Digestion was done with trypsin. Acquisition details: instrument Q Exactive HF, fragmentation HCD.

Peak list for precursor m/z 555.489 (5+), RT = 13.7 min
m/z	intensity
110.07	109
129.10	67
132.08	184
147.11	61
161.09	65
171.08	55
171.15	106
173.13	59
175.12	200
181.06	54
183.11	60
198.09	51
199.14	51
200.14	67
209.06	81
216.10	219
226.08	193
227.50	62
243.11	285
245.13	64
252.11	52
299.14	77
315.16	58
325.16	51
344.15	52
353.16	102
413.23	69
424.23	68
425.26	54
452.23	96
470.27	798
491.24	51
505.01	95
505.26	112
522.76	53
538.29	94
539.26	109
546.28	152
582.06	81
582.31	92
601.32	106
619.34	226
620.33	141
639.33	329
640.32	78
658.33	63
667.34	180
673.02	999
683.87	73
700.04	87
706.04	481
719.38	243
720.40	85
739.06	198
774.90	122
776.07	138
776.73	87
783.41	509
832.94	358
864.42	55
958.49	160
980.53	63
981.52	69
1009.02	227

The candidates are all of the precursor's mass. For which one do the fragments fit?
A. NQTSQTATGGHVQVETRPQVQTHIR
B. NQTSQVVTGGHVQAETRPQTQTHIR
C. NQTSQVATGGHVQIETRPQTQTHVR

B. b and y ions matched: 5 for A, 19 for B and 5 for C.

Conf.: confident, 99%
Assigned peaks:
175.12 → y1
425.26 → y3
980.53 → y8
619.34 → y10++
413.23 → y10+++
683.87 → y11++
719.38 → y12++
783.41 → y13++
832.94 → y14++
601.32 → y15+++
620.33 → y16+++
958.49 → y17++
639.33 → y17+++
1009.02 → y18++
673.02 → y18+++
706.04 → y19+++
739.06 → y20+++
243.11 → b2
344.15 → b3
774.90 → y13-NH3++
226.08 → b2-NH3
171.15 → int VV-CO
198.09 → int SQ-H2O
199.14 → int VV
216.10 → int SQ
252.11 → int GGH
315.16 → int SQV
353.16 → int TGGH
110.07 → immonium H